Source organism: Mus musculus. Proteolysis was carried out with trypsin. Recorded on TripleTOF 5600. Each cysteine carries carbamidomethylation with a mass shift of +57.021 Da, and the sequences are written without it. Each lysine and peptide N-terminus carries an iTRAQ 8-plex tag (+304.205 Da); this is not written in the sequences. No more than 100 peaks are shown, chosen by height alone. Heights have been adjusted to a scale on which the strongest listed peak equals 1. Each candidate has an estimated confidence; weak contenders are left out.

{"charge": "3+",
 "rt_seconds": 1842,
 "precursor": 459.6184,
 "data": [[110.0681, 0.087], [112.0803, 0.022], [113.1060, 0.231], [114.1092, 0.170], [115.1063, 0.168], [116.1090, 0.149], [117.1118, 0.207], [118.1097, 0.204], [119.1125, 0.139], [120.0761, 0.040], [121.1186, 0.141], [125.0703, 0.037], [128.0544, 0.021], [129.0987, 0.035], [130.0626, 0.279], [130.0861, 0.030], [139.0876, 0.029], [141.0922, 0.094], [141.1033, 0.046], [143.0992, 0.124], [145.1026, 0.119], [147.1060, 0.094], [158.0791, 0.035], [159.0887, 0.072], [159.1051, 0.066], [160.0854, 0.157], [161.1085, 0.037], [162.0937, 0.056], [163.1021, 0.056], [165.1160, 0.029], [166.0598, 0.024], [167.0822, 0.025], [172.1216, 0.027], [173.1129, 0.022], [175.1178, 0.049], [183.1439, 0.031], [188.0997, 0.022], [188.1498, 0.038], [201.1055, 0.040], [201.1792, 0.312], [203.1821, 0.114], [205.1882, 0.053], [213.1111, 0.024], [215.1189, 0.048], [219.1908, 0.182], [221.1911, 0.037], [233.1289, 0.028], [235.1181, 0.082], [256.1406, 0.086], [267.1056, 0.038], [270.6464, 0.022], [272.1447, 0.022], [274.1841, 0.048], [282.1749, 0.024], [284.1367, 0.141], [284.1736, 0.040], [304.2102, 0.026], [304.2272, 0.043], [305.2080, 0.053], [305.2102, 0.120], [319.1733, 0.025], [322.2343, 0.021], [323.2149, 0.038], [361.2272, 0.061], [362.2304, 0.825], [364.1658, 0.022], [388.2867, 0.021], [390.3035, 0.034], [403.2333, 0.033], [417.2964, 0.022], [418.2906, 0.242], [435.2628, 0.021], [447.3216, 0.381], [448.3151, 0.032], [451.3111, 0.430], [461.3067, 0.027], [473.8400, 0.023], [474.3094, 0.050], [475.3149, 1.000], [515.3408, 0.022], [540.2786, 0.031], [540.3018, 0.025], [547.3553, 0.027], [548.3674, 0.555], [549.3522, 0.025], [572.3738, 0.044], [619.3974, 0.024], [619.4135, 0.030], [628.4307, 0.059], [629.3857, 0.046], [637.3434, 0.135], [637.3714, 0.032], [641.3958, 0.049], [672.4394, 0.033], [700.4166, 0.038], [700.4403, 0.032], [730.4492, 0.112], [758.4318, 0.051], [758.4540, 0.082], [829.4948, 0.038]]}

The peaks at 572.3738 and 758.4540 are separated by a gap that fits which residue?
Delta = 186.0802; match: tryptophan (W) (residue mass 186.0793).

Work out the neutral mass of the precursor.
With 1.00728 as the proton mass, (m/z − 1.00728) × 3 = 1375.833 Da.

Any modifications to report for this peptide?
The answer is no.

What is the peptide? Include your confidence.
GLPWAPK
Match confidence: 0.99

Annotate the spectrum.
451.3111: y1; 548.3674: y2; 619.4135: y3; 362.2304: b1; 475.3149: b2; 572.3738: b3; 758.4540: b4; 829.4948: b5; 447.3216: a2; 284.1367: internal PW; 159.0887: imm(W); 305.2102: whole tag; 113.1060: tag reporter; 114.1092: tag reporter; 115.1063: tag reporter; 116.1090: tag reporter; 117.1118: tag reporter; 118.1097: tag reporter; 119.1125: tag reporter; 121.1186: tag reporter

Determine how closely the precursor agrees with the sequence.
Error -7.5 ppm vs. calculated m/z 459.6219.